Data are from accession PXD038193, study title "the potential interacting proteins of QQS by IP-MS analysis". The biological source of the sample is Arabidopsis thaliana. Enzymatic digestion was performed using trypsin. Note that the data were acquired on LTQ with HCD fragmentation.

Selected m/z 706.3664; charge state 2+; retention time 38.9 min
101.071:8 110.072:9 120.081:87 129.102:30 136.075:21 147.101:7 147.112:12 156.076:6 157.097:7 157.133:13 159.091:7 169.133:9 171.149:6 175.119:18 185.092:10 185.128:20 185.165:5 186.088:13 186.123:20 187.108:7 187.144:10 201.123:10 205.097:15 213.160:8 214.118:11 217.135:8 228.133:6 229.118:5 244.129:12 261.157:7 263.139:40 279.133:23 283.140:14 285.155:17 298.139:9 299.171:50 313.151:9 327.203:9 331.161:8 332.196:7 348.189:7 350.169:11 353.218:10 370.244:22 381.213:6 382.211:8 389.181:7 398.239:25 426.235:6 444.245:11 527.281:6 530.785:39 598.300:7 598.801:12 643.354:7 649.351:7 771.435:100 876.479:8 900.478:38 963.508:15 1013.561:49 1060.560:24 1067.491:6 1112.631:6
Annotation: 147.112 is y1 | 261.157 is y2 | 348.189 is y3 | 649.351 is y6 | 876.479 is y9 | 963.508 is y10 | 1060.560 is y11 | 530.785 is y11^2 | 205.097 is b2 | 129.102 is y1-H2O | 244.129 is y2-NH3 | 331.161 is y3-NH3 | 228.133 is internal GGL | 389.181 is internal GFPS | 120.081 is imm. F
Top candidate: FGFPSGGLTTVSNK
Confidence: firm, 99%
PTMs: none; Elemental formula: C64H98N16O20; Error: +2.8 ppm; Explained intensity: 28%; Bonds covered: 8 of 13; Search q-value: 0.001; Observed mass: 1410.718 Da; Order not fixed by the main ion series: F1-G2, G6-L8, T9-V11